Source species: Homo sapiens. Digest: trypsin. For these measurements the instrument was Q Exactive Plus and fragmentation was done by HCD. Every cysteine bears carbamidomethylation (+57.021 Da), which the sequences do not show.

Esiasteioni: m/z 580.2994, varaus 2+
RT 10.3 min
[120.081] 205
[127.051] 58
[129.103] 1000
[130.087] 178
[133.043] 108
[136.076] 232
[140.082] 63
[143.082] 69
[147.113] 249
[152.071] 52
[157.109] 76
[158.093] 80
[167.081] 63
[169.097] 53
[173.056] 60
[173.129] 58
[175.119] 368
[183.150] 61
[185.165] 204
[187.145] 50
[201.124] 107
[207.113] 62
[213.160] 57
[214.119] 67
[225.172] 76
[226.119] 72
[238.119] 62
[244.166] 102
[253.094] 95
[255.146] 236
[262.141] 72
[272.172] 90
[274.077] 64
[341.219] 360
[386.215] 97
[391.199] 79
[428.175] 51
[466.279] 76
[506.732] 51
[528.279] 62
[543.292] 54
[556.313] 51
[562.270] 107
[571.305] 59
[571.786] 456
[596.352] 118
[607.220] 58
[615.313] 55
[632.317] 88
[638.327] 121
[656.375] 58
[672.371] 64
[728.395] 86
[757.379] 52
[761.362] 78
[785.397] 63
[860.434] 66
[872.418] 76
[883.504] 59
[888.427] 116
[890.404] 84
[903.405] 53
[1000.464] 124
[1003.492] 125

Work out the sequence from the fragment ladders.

From precursor m/z 580.2994 and charge 2+, the neutral mass comes to 1158.584 Da.

y ions in order from the C-terminus, measured from water plus a proton (19.018):
y1 175.119: +156.101 = R
y2 272.172: +97.053 = P
y? 632.317: +360.145 = a stretch of undetermined residues
y? 761.362: +129.045 = E
y? 890.404: +129.042 = E
y? 1003.492: +113.088 = L/I
Subtract the last y ion from the whole peptide (MH+): 156.10 = R

The b ions, taken from the N-terminus, build up from a proton (1.007):
b? 528.279: +527.272 = a stretch of undetermined residues
b? 615.313: +87.034 = S
b? 728.395: +113.082 = L/I
b? 888.427: +160.032 = C(+57.02)
From the last b ion to the whole peptide (MH+ - H2O): 253.15 = a gap (could be P + R, in either order)

The peptide that matches is RLEESLCPR, with a calculated mass of 1158.582 Da. These steps cannot tell L from I.

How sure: 99%
Marked peaks:
571.786,precursor-NH3^2
175.119,y1
255.146,y2-NH3
1003.492,y8
888.427,b7
133.043,imm(C(cam))
272.172,y2
632.317,y5
728.395,b6
890.404,y7
158.093,y1-NH3
761.362,y6
157.109,y1-H2O
860.434,a7
528.279,b4
615.313,b5